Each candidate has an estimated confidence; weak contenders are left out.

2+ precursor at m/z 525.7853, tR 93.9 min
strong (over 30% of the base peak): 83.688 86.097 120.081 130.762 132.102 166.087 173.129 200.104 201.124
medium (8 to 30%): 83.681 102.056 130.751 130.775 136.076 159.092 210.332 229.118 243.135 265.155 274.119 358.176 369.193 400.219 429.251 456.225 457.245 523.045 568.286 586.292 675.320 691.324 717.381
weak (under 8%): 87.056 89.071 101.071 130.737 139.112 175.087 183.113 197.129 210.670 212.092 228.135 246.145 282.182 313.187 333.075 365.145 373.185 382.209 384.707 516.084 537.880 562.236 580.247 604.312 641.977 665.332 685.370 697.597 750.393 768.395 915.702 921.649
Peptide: AQISWVTVF (0.99)
Mods: none
Precursor error: +1.4 ppm
Intensity explained: 38%
Cleavages seen: 6 of 8
From protein: Very-long-chain enoyl-CoA reductase (TECR, Q9NZ01)
Taxon: Homo sapiens
Observed mass: 1049.556 Da
Residues the ladder does not order: A1-Q2, W5-V6
Matched peaks:
imm L/I 86.097
imm Q 101.071
imm F 120.081
imm W 159.092
y1 166.087
b2 200.104
y2 265.155
b3 313.187
int. SWV 373.185
b4-H2O 382.209
b4 400.219
b5-H2O 568.286
b6 685.370

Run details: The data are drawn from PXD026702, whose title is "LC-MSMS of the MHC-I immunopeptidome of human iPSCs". The biological source of the sample is Homo sapiens. No digest: the peptides were measured without adding a protease. Measured on Q Exactive HF.